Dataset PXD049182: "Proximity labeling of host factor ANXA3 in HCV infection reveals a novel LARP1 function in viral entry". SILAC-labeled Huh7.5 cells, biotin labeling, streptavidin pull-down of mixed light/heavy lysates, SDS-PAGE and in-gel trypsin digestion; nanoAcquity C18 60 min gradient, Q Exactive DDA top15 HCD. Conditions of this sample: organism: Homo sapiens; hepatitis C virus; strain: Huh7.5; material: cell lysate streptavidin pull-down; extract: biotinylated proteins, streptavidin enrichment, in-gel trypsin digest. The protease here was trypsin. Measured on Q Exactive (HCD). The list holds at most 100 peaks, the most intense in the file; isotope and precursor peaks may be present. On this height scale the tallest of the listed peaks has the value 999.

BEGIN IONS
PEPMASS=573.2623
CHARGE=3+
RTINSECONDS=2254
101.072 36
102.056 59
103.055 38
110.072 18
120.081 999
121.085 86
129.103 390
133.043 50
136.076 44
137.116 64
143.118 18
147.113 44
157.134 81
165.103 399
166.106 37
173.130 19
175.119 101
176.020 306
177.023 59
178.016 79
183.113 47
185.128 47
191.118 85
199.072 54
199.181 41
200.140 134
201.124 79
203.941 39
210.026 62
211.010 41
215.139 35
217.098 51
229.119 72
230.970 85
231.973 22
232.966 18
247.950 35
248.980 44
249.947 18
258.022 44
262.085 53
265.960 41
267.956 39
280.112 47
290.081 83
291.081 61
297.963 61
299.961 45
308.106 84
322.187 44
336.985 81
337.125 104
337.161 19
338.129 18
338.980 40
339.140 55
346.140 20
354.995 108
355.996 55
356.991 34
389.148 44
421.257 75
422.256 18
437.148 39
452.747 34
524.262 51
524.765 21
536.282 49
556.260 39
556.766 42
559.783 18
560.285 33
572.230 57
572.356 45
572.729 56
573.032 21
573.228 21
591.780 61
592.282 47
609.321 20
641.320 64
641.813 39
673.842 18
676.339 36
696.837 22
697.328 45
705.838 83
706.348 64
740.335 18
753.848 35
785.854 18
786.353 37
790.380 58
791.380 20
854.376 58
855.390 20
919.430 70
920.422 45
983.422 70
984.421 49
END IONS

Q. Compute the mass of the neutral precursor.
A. Subtract 1.00728 from the m/z and multiply the result by 3: 1716.765 Da.

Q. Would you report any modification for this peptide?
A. Yes - carbamidomethylation on C2 and oxidation on M10.

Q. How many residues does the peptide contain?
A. Length: 14 residues.

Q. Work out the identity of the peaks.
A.
102.056  E immonium
120.081  F immonium
121.085  F immonium isotope
133.043  C(cam) immonium
175.119  y1
280.112  a2
308.106  b2
322.187  y2
389.148  C[Carbamidomethyl]EV internal
421.257  y3
422.256  y3 isotope
437.148  b3
524.262  y9-CH4SO++
524.765  y9-CH4SO++ isotope
536.282  y4
556.260  y9++
556.766  y9++ isotope
559.783  y10-CH4SO++
591.780  y10++
592.282  y10++ isotope
609.321  y11-CH4SO++
641.320  y11++
673.842  y12-CH4SO++
676.339  y6-CH4SO
696.837  y12-H2O++
697.328  y12-NH3++
705.838  y12++
740.335  y6
753.848  y13-CH4SO++
785.854  y13++
790.380  y7-CH4SO
791.380  y7-CH4SO isotope
854.376  y7
919.430  y8-CH4SO
983.422  y8
984.421  y8 isotope

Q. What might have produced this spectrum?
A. FC[Carbamidomethyl]EVAKENGM[Oxidation]DVFR, probability 0.99

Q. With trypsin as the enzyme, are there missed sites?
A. Cleavage did not occur after K6; the total is 1.

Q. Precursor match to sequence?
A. Theory gives m/z 573.2606; the error is then +3.0 ppm.

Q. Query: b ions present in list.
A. b2 and b3.